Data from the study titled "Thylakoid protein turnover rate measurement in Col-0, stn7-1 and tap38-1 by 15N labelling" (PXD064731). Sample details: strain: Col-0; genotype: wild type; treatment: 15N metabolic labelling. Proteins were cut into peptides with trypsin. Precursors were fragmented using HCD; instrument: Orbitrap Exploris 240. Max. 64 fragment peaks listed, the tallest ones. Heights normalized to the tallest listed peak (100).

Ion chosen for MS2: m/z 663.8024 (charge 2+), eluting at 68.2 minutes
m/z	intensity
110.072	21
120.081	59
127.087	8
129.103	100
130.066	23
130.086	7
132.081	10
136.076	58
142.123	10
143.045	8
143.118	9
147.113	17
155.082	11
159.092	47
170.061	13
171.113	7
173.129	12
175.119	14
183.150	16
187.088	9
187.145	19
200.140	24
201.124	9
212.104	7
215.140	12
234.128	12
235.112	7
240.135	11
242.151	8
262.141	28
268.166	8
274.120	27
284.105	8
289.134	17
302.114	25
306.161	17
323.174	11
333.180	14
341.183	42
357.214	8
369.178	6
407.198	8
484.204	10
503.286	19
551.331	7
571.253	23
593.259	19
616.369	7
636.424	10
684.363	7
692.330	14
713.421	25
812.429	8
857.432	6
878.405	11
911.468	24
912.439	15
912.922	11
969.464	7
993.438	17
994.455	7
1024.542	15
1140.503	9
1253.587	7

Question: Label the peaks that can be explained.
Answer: 147.113 = y1+, 407.198 = y3+, 593.259 = y5+, 692.330 = y6+, 878.405 = y7+, 993.438 = y8+, 1140.503 = y9+, 129.103 = y1-H2O+, 130.086 = y1-NH3+, 306.161 = a2+, 120.081 = imm F, 159.092 = imm W

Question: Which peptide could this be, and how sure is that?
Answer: WFDWVADMEK 0.99

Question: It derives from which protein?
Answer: Uncharacterized protein At5g03900, chloroplastic (At5g03900, Q8GW20), residues 359 to 368; the same sequence is also encoded elsewhere (other genes: 3).